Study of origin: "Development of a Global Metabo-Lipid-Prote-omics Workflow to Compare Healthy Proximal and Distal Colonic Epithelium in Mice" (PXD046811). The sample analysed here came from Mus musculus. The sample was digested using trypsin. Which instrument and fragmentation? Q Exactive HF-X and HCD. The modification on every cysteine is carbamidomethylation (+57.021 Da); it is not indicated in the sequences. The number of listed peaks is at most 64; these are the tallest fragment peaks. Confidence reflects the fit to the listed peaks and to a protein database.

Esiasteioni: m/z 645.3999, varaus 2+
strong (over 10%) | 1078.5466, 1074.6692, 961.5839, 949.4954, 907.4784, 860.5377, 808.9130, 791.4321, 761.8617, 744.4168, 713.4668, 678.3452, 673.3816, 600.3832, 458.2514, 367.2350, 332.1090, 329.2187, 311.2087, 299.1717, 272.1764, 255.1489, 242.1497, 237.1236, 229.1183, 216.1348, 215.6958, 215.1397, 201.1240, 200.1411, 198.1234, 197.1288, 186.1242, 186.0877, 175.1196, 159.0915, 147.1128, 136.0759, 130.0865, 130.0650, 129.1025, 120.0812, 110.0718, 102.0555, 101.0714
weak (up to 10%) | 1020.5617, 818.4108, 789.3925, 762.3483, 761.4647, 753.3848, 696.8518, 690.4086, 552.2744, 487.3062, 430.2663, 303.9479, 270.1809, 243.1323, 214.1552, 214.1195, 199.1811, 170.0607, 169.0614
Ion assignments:
175.12 → y1
600.38 → y5
713.47 → y6
860.54 → y7
961.58 → y8
1074.67 → y9
216.13 → b2
329.22 → b3
430.27 → b4
198.12 → b2-H2O
311.21 → b3-H2O
101.07 → Imm-Q
120.08 → Imm-F
Sequence: SKITFLLQAIR
Match confidence: 99%
Modified residues: none
Theoretical neutral mass: 1288.7867 Da
Error: -1.1 ppm
Intensity explained: 36%
Bonds covered: 6 of 10
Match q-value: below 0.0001
Protein's organism: Mus musculus
Precursor neutral mass: 1288.785 Da
Residues whose order the peaks leave open: S1-K2, L7-I10
Probable co-eluting peptide: ANLISEDIESAISDSKGGK, 3+, precursor 645.33. Ions: y1 147.11, b2 186.09, b3 299.17, y7 678.35, y8 791.43, y10 949.50